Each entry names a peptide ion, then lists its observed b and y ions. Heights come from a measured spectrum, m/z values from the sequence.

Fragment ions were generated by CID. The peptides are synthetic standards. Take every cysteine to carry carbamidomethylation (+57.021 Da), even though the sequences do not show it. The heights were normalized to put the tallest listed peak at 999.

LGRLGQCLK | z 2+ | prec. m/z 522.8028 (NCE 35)
147.113 / 7 <y1>
171.113 / 50 <b2>
249.163 / 43 <b5++>
260.197 / 171 <y2>
303.157 / 33 <y5++>
313.193 / 74 <b6++>
327.214 / 262 <b3>
393.208 / 182 <b7++>
420.228 / 331 <y3>
440.298 / 116 <b4>
449.750 / 229 <b8++>
466.261 / 667 <y8++>
497.319 / 152 <b5>
605.308 / 245 <y5>
625.378 / 457 <b6>
718.392 / 294 <y6>
785.409 / 562 <b7>
874.493 / 20 <y7>
898.493 / 999 <b8>
931.514 / 50 <y8>

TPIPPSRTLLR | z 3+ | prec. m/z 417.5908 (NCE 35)
175.119 / 5 <y1>
199.108 / 38 <b2>
201.147 / 1 <y3++>
288.203 / 4 <y2>
312.192 / 84 <b3>
329.722 / 1 <y5++>
373.238 / 2 <y6++>
375.219 / 1 <b7++>
401.287 / 2 <y3>
409.245 / 6 <b4>
421.764 / 26 <y7++>
470.290 / 999 <y8++>
482.285 / 1 <b9++>
502.335 / 2 <y4>
506.297 / 1 <b5>
526.832 / 375 <y9++>
538.827 / 3 <b10++>
575.359 / 90 <y10++>
593.329 / 1 <b6>
745.468 / 1 <y6>
939.573 / 1 <y8>
963.562 / 1 <b9>

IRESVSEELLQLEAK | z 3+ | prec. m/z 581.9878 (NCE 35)
174.100 / 1 <y3++>
200.121 / 23 <b3++>
218.150 / 211 <y2>
270.192 / 21 <b2>
293.171 / 3 <b5++>
294.671 / 30 <y5++>
336.687 / 5 <b6++>
347.193 / 265 <y3>
351.213 / 109 <y6++>
399.235 / 43 <b3>
401.209 / 30 <b7++>
407.755 / 128 <y7++>
460.277 / 429 <y4>
465.730 / 340 <b8++>
472.277 / 63 <y8++>
486.267 / 29 <b4>
522.272 / 982 <b9++>
536.798 / 40 <y9++>
578.814 / 1 <b10++>
585.336 / 25 <b5>
588.335 / 425 <y5>
629.848 / 10 <y11++>
642.843 / 368 <b11++>
672.367 / 59 <b6>
673.364 / 14 <y12++>
699.385 / 270 <b12++>
701.419 / 858 <y6>
763.907 / 999 <b13++>
799.425 / 548 <b14++>
801.410 / 87 <b7>
814.503 / 182 <y7>
930.453 / 260 <b8>
943.546 / 57 <y8>
1043.537 / 148 <b9>
1072.589 / 6 <y9>
1156.621 / 26 <b10>
1159.620 / 3 <y10>
1258.689 / 1 <y11>
1284.679 / 5 <b11>

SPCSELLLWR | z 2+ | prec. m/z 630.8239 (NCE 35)
185.092 / 17 <b2>
345.123 / 66 <b3>
361.198 / 367 <y2>
432.155 / 61 <b4>
474.282 / 482 <y3>
538.781 / 673 <y8++>
561.197 / 178 <b5>
587.308 / 999 <y9++>
587.366 / 999 <y4>
674.281 / 109 <b6>
700.450 / 573 <y5>
787.365 / 144 <b7>
829.493 / 317 <y6>
900.450 / 174 <b8>
916.525 / 471 <y7>
1076.556 / 298 <y8>
1086.529 / 120 <b9>
1173.609 / 4 <y9>

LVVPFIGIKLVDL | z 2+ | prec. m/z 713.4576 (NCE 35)
213.160 / 61 <b2>
247.129 / 17 <y2>
312.228 / 92 <b3>
346.197 / 3 <y3>
409.281 / 34 <b4>
459.281 / 16 <y4>
484.321 / 46 <b9++>
509.321 / 45 <y9++>
556.349 / 70 <b5>
557.847 / 470 <y10++>
587.376 / 72 <y5>
590.397 / 406 <b11++>
607.381 / 296 <y11++>
647.910 / 999 <b12++>
656.916 / 385 <y12++>
669.433 / 211 <b6>
700.460 / 44 <y6>
726.455 / 41 <b7>
757.482 / 153 <y7>
839.539 / 49 <b8>
870.566 / 95 <y8>
967.634 / 32 <b9>
1017.634 / 18 <y9>
1080.718 / 41 <b10>
1114.687 / 607 <y10>
1179.786 / 132 <b11>
1213.755 / 44 <y11>
1294.813 / 43 <b12>
1312.824 / 9 <y12>

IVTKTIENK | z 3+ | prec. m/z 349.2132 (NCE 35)
131.081 / 2 <y2++>
147.113 / 10 <y1>
195.603 / 1 <y3++>
213.160 / 125 <b2>
221.655 / 2 <b4++>
252.145 / 3 <y4++>
261.156 / 26 <y2>
272.179 / 6 <b5++>
302.669 / 10 <y5++>
328.721 / 14 <b6++>
366.716 / 12 <y6++>
390.198 / 12 <y3>
393.242 / 12 <b7++>
417.240 / 999 <y7++>
442.302 / 14 <b4>
450.263 / 22 <b8++>
466.774 / 320 <y8++>
503.282 / 9 <y4>
543.350 / 4 <b5>
604.330 / 26 <y5>
656.434 / 1 <b6>
732.425 / 1 <y6>
785.477 / 1 <b7>
833.473 / 1 <y7>

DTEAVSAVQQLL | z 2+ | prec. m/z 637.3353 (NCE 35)
217.082 / 11 <b2>
245.186 / 39 <y2>
346.124 / 17 <b3>
373.245 / 50 <y3>
417.162 / 111 <b4>
501.303 / 275 <y4>
516.230 / 696 <b5>
600.372 / 159 <y5>
603.262 / 172 <b6>
671.409 / 121 <y6>
674.299 / 78 <b7>
758.441 / 999 <y7>
773.368 / 349 <b8>
857.509 / 58 <y8>
901.426 / 58 <b9>
928.546 / 25 <y9>
1029.485 / 164 <b10>
1057.589 / 4 <y10>
1142.569 / 79 <b11>
1158.636 / 2 <y11>

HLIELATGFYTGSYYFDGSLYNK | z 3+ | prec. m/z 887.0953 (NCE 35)
251.150 / 14 <b2>
261.156 / 71 <y2>
269.155 / 4 <y4++>
303.684 / 20 <b5++>
339.203 / 59 <b6++>
341.182 / 59 <y6++>
364.234 / 19 <b3>
398.695 / 142 <y7++>
418.237 / 48 <b8++>
424.219 / 243 <y3>
472.230 / 101 <y8++>
491.771 / 84 <b9++>
493.277 / 80 <b4>
537.303 / 210 <y4>
553.761 / 154 <y9++>
573.303 / 98 <b10++>
606.361 / 129 <b5>
623.827 / 156 <b11++>
624.335 / 319 <y5>
635.293 / 105 <y10++>
652.338 / 160 <b12++>
677.398 / 268 <b6>
681.357 / 305 <y6>
695.854 / 290 <b13++>
707.320 / 303 <y12++>
757.844 / 523 <y13++>
777.385 / 392 <b14++>
778.446 / 306 <b7>
796.384 / 636 <y7>
835.467 / 302 <b8>
839.375 / 203 <y14++>
858.917 / 999 <b15++>
932.451 / 449 <b16++>
941.420 / 69 <y16++>
943.452 / 610 <y8>
982.536 / 345 <b9>
989.965 / 288 <b17++>
1018.475 / 342 <b18++>
1061.991 / 365 <b19++>
1106.515 / 758 <y9>
1118.533 / 459 <b20++>
1145.599 / 229 <b10>
1148.526 / 183 <y20++>
1200.065 / 686 <b21++>
1246.647 / 145 <b11>
1257.087 / 165 <b22++>
1261.610 / 90 <y22++>
1269.579 / 155 <y10>
1303.668 / 168 <b12>
1356.611 / 123 <y11>
1390.700 / 49 <b13>
1413.632 / 126 <y12>
1514.680 / 77 <y13>
1553.763 / 41 <b14>
1677.743 / 22 <y14>